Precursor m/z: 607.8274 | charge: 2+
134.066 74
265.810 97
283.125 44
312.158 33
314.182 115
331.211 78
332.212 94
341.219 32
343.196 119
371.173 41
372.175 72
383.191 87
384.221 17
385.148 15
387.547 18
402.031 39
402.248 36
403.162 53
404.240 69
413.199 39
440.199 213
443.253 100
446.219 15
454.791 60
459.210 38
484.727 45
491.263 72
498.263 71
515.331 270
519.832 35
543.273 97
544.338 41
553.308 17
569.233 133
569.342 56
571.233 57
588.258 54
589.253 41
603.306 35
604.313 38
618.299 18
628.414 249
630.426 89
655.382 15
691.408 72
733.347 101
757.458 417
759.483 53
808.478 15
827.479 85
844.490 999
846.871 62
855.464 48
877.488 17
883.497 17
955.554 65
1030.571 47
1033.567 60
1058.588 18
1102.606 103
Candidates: {"(ac)-AAWSELLAGVR": 0.99}
Monoisotopic mass: 1213.6455 Da
Precursor mass error: -4.3 ppm
Share of listed intensity explained: 53%
Backbone bonds with an ion: 7 of 10
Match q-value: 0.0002
Measured neutral mass: 1213.640 Da
Residues the ladder does not order: A1-A2, G9-R11
Interpreted peaks: 314.182 y3-NH3; 331.211 y3; 341.219 int. LAGV; 371.173 b3; 402.248 y4; 403.162 int. WSE; 440.199 b4-H2O; 443.253 int. SELL; 515.331 y5; 569.233 b5-H2O; 628.414 y6; 757.458 y7; 844.490 y8; 1030.571 y9

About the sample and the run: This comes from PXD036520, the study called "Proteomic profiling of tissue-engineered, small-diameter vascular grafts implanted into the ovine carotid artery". The sample comes from Ovis aries. Digested with trypsin. The spectra were recorded on timsTOF Pro.